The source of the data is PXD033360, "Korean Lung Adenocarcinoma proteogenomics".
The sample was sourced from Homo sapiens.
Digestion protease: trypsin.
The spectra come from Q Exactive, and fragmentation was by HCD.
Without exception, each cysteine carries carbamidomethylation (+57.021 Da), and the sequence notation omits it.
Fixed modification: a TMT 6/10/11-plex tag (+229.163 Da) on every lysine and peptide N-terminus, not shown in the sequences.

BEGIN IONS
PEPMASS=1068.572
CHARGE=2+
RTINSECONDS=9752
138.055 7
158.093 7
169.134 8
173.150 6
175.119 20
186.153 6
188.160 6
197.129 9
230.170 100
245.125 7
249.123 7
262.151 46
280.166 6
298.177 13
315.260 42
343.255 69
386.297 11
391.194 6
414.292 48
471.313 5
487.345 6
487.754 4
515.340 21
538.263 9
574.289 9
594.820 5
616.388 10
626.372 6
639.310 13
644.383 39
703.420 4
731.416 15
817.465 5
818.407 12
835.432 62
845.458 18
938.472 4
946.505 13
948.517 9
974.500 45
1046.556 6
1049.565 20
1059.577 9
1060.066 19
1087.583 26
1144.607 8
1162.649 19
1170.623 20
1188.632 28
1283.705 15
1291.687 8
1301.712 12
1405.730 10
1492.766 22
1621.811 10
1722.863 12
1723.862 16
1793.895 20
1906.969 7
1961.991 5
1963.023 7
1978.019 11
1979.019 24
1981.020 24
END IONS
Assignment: LATQ(deam)SNEITIPVTFESR
Match probability: 99%
Next best: none close
PTMs: deamidation on Q4
Calculated monoisotopic mass: 2135.1313 Da
Matched intensity: 88%
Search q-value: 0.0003
Taxon: Homo sapiens
Neutral mass: 2135.129 Da
Residues whose order the peaks leave open: P11-V12
Fragment ions: y1-NH3+ at 158.093, int. PV-CO at 169.134, y1+ at 175.119, int. PV at 197.129, cleaved tag at 230.170, y2-NH3+ at 245.125, int. TF at 249.123, y2+ at 262.151, int. PVT-H2O at 280.166, int. PVT at 298.177, a1+ at 315.260, b1+ at 343.255, a2+ at 386.297, y3+ at 391.194, b2+ at 414.292, a3+ at 487.345, b3+ at 515.340, y4+ at 538.263, int. PVTFE at 574.289, a4+ at 616.388, b4-H2O+ at 626.372, y5+ at 639.310, b4+ at 644.383, a5+ at 703.420, b5+ at 731.416, a6+ at 817.465, y7-NH3+ at 818.407, y7+ at 835.432, b6+ at 845.458, a7+ at 946.505, y8+ at 948.517, b7+ at 974.500, y9+ at 1049.565, parent-H2O++ at 1059.577, parent-NH3++ at 1060.066, b8+ at 1087.583, y10+ at 1162.649, b9-H2O+ at 1170.623, b9+ at 1188.632, b10-H2O+ at 1283.705, y11+ at 1291.687, b10+ at 1301.712, y12+ at 1405.730, y13+ at 1492.766, y14+ at 1621.811, y15+ at 1722.863, y15+ 13C at 1723.862, y16+ at 1793.895